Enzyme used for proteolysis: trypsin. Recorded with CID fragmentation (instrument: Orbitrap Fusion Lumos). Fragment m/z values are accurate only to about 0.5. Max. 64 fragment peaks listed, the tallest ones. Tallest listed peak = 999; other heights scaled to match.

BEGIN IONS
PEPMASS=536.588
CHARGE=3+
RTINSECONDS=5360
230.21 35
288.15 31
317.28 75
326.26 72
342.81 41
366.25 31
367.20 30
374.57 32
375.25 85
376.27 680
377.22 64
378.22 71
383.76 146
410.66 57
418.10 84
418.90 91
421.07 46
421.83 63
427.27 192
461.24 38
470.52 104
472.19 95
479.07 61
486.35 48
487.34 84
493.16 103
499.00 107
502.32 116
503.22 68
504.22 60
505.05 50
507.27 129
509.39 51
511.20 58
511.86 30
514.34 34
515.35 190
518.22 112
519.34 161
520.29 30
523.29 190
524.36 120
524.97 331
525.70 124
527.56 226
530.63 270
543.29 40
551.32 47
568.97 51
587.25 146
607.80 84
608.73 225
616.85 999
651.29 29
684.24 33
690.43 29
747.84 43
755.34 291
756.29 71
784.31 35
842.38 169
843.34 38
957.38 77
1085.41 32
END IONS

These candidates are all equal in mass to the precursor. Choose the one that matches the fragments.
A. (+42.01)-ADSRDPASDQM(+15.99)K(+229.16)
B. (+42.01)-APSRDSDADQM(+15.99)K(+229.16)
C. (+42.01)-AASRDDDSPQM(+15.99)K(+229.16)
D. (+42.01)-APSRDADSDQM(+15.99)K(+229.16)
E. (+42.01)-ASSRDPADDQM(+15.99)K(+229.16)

Best fit: A

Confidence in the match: 99%
Assignments: 288.15 (a3), 326.26 (y3++), 342.81 (b6++), 376.27 (y1), 377.22 (y1 isotope), 378.22 (b7++), 383.76 (y4++), 421.83 (b8++), 427.27 (y5++), 472.19 (b4), 499.00 (y11+++), 502.32 (y7-H2O++), 511.20 (y7++), 523.29 (y2), 530.63 (parent-H2O+++), 543.29 (b10++), 568.97 (y8++), 587.25 (b5), 607.80 (b11-H2O++), 616.85 (b11++), 651.29 (y3), 684.24 (b6), 690.43 (y10++), 747.84 (y11++), 755.34 (b7), 756.29 (b7 isotope), 842.38 (b8), 843.34 (b8 isotope), 957.38 (b9), 1085.41 (b10)